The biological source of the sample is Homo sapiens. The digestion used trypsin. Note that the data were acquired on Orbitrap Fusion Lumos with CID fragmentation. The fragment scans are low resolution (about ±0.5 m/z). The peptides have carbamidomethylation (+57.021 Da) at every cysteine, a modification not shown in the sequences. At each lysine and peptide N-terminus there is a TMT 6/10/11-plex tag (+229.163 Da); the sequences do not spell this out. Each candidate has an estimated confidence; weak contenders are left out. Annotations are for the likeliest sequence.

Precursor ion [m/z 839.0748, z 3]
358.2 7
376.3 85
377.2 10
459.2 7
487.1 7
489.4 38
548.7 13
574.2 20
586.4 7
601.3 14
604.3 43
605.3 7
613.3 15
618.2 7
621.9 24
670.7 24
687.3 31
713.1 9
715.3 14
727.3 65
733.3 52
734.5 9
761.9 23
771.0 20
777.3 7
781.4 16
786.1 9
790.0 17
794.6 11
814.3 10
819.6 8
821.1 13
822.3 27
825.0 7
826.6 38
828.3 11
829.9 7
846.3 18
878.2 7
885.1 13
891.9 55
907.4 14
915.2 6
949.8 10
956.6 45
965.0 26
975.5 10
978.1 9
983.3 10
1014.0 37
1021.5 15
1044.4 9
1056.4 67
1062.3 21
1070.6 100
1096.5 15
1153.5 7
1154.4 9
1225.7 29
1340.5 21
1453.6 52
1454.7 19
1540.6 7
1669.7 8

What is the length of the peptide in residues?
The peptide has 17 residues.

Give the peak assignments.
y1 +K 376.3, y2 +L 489.4, y3 +D 604.3, y4 +E 733.3, y5 +L 846.3, y6 +E 975.5, y13++ 915.2, b2 +ND 459.2, b3 +D 574.2, b4 +I 687.3, b6 +S[Phospho]E 983.3, b7 +L 1096.5, b7++ 548.7, b8 +E 1225.7, b8++ 613.3, b9 +D 1340.5, b9++ 670.7, b10 +L 1453.6, b10++ 727.3, b11 +S 1540.6, b11++ 771.0, b12 +E 1669.7, b13++ +L 891.9, b14++ +E 956.6, b15++ +D 1014.0, b16++ +L 1070.6, y1-H2O 358.2, y3-H2O 586.4, y4-H2O 715.3, y5-H2O 828.3, b9-H3PO4++ 621.9, b11-H2O++ 761.9, b12-H2O++ 826.6, b14-H3PO4++ 907.4, b15-H3PO4++ 965.0, b16-H3PO4++ 1021.5, y1 M+1 377.2, y3 M+1 605.3, y4 M+1 734.5, b10 M+1 1454.7

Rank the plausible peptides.
NDDIS[Phospho]ELEDLSELEDLK 99%